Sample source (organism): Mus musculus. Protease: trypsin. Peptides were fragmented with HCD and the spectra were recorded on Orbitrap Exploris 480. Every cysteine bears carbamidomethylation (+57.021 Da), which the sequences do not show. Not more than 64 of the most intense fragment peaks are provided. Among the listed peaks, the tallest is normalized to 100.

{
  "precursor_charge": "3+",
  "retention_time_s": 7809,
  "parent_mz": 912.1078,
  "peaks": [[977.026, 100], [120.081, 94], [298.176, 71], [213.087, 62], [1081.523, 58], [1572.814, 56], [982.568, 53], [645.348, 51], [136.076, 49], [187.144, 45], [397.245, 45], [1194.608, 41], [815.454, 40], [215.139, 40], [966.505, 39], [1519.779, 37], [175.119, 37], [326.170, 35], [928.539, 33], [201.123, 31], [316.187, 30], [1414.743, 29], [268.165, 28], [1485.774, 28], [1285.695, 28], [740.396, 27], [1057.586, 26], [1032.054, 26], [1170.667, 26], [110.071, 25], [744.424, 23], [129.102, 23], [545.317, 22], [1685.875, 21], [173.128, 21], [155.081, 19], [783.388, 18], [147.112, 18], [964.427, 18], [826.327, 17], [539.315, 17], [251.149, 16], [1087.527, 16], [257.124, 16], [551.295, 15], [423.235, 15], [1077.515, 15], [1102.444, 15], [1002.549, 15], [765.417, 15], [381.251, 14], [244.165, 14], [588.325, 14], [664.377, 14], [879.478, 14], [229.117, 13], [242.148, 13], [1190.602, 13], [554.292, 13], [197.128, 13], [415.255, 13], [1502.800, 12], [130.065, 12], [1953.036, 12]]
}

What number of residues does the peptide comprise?
It contains 23 residues.

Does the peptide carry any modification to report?
No, none to report.

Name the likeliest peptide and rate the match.
QQYEGYGFEIPDILDSNTLQTFR (secure, 99%)

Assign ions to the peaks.
120.081 = imm(F), 136.076 = imm(Y), 175.119 = y1, 257.124 = b2, 326.170 = internal-IPD, 423.235 = y3, 551.295 = y4, 645.348 = y11-H2O 2+, 664.377 = y5, 765.417 = y6, 826.327 = b7, 879.478 = y7, 966.505 = y8, 1081.523 = y9, 1102.444 = b9, 1194.608 = y10, 1519.779 = y13
Likely co-fragmented peptide: TLTVLGAQPGLLSAEDLELAVGHLYR (3+), giving 215.139 = b2, 316.187 = b3, 415.255 = b4, 588.325 = y4, 815.454 = y7, 928.539 = y8, 1170.667 = y10, 1285.695 = y11, 1485.774 = y13, 1685.875 = y15, 1953.036 = y18